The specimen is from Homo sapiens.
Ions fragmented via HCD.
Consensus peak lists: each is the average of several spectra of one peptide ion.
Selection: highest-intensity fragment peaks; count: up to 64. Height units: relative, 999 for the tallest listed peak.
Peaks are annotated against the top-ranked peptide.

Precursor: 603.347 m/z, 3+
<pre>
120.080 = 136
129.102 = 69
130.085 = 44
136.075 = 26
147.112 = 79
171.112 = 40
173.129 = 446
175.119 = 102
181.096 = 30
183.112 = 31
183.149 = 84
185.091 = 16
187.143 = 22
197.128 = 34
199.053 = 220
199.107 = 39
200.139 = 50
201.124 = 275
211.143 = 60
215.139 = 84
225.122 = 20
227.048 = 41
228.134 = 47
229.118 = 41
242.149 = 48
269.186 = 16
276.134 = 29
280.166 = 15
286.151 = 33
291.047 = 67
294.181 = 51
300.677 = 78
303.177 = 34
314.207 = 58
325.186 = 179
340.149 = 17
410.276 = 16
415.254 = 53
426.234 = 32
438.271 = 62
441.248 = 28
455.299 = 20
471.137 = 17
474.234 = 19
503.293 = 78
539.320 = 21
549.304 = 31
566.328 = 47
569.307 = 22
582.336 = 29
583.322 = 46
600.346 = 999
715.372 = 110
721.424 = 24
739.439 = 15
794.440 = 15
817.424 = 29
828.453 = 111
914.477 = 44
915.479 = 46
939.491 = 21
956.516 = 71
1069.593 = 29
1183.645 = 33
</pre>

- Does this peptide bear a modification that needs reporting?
  The answer is no.

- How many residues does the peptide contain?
  Residues: 16.

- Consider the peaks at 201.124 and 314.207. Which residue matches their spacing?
  The two peaks differ by 113.083; this matches leucine or isoleucine (L/I), residue mass 113.084.

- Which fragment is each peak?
  171.11 internal-TP-CO
173.13 a2
175.12 y1
181.10 internal-TP-H2O
183.11 b2-H2O
183.15 internal-PL-CO
185.09 internal-PS
187.14 internal-LT-CO
197.13 internal-LT-H2O
199.11 internal-TP
200.14 internal-LN-CO
201.12 b2
211.14 internal-PL
215.14 internal-LT
228.13 internal-LN
229.12 internal-ID
242.15 internal-LQ
286.15 y2-NH3
300.68 y5++
303.18 y2
314.21 b3
325.19 internal-PLN
415.25 b4
426.23 internal-TPLN
438.27 internal-PLNL
503.29 y4
566.33 internal-PLNLQ
582.34 y5-H2O
583.32 y5-NH3
600.35 y5
715.37 y6
721.42 b7-H2O
739.44 b7
828.45 y7
939.49 y8-NH3
956.52 y8
1069.59 y9
1183.65 y10

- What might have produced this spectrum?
  SLLTPLNLQIDPSIQR
Probability: 0.99

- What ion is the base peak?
  The peak at m/z 600.346 is the ion y5, which here means the last 5 residues (PSIQR), charge 1+.

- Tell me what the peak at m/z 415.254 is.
  What appears at m/z 415.254 is b4, namely the first 4 residues (SLLT), charge 1+.

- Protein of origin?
  Keratin, type II cytoskeletal 5 (KRT5, P13647), residues 148 to 163.

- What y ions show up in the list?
  y1, y2, y4, y5, y6, y7, y8, y9 and y10.